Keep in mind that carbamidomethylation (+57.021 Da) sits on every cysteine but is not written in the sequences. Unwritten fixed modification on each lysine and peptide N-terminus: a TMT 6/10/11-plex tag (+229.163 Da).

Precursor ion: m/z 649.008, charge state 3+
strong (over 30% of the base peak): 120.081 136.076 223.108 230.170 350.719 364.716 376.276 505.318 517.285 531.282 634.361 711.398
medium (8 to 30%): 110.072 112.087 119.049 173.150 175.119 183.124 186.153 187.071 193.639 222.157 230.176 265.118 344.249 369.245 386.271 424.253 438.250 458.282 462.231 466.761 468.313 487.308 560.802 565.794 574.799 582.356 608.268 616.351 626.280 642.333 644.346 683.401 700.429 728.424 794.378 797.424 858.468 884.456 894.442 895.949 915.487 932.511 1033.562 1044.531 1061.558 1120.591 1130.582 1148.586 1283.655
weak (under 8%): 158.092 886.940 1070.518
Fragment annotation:
m/z 230.170: whole tag
m/z 136.076: Y immonium
m/z 376.276: y1
m/z 505.318: y2
m/z 634.361: y3
m/z 120.081: F immonium
m/z 711.398: b4-NH3
m/z 364.716: b4^2
m/z 531.282: b7^2
m/z 574.799: b8^2
m/z 884.456: y5
m/z 466.761: b6^2
m/z 582.356: b3-NH3
m/z 797.424: y4
m/z 1033.562: a7
m/z 616.351: y3-H2O
m/z 728.424: b4
m/z 1061.558: b7
m/z 487.308: y2-H2O
m/z 438.250: b5^2
m/z 858.468: b5-NH3
m/z 915.487: b6-NH3
m/z 112.087: R-NH3 immonium
m/z 1120.591: a8
m/z 565.794: b8-H2O^2
m/z 932.511: b6
m/z 187.071: int(GE)
m/z 468.313: b2-NH3
m/z 193.639: b1^2
m/z 1148.586: b8
m/z 700.429: a4
m/z 1130.582: b8-H2O
m/z 1044.531: b7-NH3
m/z 386.271: b1
m/z 1070.518: y7
Matches:
1) RVNEFGESYEEK	99%
Modified residues: only the fixed ones
Matched intensity: 69%
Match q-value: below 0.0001
Protein's organism: Homo sapiens
Precursor neutral mass: 1944.002 Da

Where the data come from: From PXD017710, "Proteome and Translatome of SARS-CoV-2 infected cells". Species of origin: Homo sapiens. Conditions of this sample: run type: fraction series; material: cells; fraction: 2. Digestion of the proteins employed trypsin. Instrument and fragmentation method: Q Exactive HF, HCD.